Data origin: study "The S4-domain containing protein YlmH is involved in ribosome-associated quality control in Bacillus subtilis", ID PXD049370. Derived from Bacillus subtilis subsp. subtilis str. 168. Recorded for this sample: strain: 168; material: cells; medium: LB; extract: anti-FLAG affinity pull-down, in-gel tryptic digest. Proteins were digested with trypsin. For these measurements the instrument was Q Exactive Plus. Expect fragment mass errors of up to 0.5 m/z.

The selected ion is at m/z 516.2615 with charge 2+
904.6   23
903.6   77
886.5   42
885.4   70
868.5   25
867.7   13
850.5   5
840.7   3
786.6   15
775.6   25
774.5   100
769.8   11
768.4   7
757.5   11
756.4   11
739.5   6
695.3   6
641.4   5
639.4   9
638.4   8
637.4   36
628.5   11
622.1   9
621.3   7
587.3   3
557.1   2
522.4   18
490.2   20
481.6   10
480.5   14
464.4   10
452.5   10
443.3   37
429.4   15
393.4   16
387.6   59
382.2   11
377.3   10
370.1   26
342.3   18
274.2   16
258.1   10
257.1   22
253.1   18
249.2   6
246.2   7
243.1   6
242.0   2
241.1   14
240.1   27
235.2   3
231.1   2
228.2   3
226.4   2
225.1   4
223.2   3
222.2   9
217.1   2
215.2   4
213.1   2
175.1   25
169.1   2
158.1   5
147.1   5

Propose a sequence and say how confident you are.
KEHDEFVK
Conf.: 99%

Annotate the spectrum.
[(147.1, "y1"), (228.2, "y2-H2O"), (246.2, "y2"), (377.3, "b3-H2O"), (393.4, "y3"), (443.3, "b7 2+ or y7-H2O 2+"), (452.5, "y7 2+"), (522.4, "y4"), (637.4, "y5"), (638.4, "y5 isotope"), (639.4, "b5"), (768.4, "b6-H2O"), (774.5, "y6"), (775.6, "y6 isotope"), (868.5, "b7-NH3"), (885.4, "b7"), (886.5, "b7 isotope"), (903.6, "y7"), (904.6, "y7 isotope")]

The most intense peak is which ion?
m/z 774.5 is identified as y6, representing the last 6 residues (HDEFVK), charge 1+.